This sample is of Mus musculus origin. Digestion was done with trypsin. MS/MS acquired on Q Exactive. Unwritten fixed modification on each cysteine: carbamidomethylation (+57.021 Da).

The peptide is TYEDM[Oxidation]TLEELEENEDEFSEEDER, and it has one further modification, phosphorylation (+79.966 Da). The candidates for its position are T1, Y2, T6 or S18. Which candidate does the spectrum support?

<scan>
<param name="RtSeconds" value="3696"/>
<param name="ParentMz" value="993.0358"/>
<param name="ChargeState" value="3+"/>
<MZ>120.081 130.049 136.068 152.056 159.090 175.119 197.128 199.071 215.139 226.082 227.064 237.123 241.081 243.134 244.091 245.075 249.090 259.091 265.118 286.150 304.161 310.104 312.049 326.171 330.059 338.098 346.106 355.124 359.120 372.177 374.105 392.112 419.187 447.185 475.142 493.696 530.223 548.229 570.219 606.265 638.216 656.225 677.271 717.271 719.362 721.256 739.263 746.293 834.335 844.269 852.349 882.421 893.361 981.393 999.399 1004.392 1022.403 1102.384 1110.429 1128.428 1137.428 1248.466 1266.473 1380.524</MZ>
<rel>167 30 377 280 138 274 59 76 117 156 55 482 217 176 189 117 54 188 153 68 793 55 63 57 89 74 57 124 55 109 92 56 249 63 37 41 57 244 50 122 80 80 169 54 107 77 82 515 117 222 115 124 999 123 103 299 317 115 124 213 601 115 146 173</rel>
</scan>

The modification sits at S18, so the peptide is TYEDM[Oxidation]TLEELEENEDEFS[Phospho]EEDER. There is a fit between y6 at 844.269, b8 at 999.399 and b9 at 1128.428 and S18, and none between y6 at 844.269, b8 at 999.399 and b9 at 1128.428 and T6. Ion(s) b2 at 265.118, y6 at 844.269 and b9 at 1128.428: match for S18, no match for Y2. The ion evidence from b2 at 265.118, y6 at 844.269 and b9 at 1128.428 matches a modified S18 and not a modification on T1.

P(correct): 0.99
Explained peaks:
immonium F	120.081
y1	175.119
int(TL-H2O)	197.128
int(TL)	215.139
int(EN-H2O)	226.082
int(ED-H2O)	227.064
a2	237.123
int(EE-H2O)	241.081
int(LE)	243.134
int(EN)	244.091
int(ED)	245.075
int(M[Oxidation]T)	249.090
int(EE)	259.091
b2	265.118
y2-H2O	286.150
y2	304.161
int(NED)	359.120
int(LEE)	372.177
int(EDM[Oxidation])	392.112
y3	419.187
y7-H3PO4++	447.185
y4-H2O	530.223
y4	548.229
b5-H2O	638.216
b5	656.225
y5	677.271
b6-H2O	739.263
y6-H3PO4	746.293
y6	844.269
b7-H2O	852.349
y7-H3PO4	893.361
b8-H2O	981.393
b8	999.399
y8-H3PO4	1022.403
b9-H2O	1110.429
b9	1128.428
y9-H3PO4	1137.428
y10-H3PO4	1266.473
y11-H3PO4	1380.524